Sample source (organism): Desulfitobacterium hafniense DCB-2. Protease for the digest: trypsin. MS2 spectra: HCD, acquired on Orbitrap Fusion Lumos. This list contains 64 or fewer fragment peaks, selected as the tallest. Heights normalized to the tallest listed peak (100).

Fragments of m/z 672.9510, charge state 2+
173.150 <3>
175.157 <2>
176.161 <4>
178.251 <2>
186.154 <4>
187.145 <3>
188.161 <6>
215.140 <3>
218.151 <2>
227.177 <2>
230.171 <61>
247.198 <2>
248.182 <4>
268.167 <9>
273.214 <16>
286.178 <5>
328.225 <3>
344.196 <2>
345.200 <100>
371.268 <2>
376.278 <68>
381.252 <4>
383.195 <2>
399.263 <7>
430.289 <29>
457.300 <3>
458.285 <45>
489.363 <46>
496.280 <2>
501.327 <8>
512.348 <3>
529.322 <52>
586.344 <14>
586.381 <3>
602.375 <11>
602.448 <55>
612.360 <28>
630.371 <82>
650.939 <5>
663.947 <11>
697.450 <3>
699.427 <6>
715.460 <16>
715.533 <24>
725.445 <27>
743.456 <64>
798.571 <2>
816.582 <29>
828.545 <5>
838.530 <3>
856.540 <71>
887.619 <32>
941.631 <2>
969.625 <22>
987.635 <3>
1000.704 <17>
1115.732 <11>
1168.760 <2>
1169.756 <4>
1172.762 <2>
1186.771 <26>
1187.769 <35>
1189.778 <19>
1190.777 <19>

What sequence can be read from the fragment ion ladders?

Since the precursor at m/z 672.9510 has charge 2+, its neutral mass is 1343.887 Da.

y series, read from the C-terminus, beginning at water plus a proton (19.018):
y1 376.278: +357.260 = K(+229.16)
y2 489.363: +113.085 = L/I
y3 602.448: +113.085 = L/I
y4 715.533: +113.085 = L/I
y5 816.582: +101.049 = T
y6 887.619: +71.037 = A
y7 1000.704: +113.085 = L/I
Gap between the last y ion and the whole peptide (MH+): 344.19 = D with the terminal +229.16

In the b series, reading runs from the N-terminus and begins at a proton (1.007):
b1 345.200: +344.193 = D with the terminal +229.16
b2 458.285: +113.085 = L/I
b3 529.322: +71.037 = A
b4 630.371: +101.049 = T
b5 743.456: +113.085 = L/I
b6 856.540: +113.084 = L/I
b7 969.625: +113.085 = L/I
(MH+ - H2O) less the final b ion: 357.26 = K(+229.16)

Peptide: (tmt)-DIATILIK(tmt) | calculated mass: 1343.879 Da. The mass differences alone cannot distinguish L from I.

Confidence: near certain
Marked peaks: {"y_1": 376.278, "y_2": 489.363, "y_3": 602.448, "y_4": 715.533, "y_5": 816.582, "y_6": 887.619, "y_7": 1000.704, "b_1": 345.200, "b_2": 458.285, "b_3": 529.322, "b_4": 630.371, "b_5": 743.456, "b_6": 856.540, "b_7": 969.625, "y_5-H2O": 798.571, "b_4-H2O": 612.360, "b_5-H2O": 725.445, "b_6-H2O": 838.530, "a_2": 430.289, "a_3": 501.327, "a_4": 602.375, "a_5": 715.460, "a_6": 828.545, "a_7": 941.631, "p-H2O++": 663.947, "int(TI-CO)": 187.145, "int(TI)": 215.140, "int(IL)": 227.177, "int(IAT-H2O)": 268.167, "int(IAT)": 286.178, "int(TIL)": 328.225, "int(IATI)": 399.263, "cleaved tag": 230.171}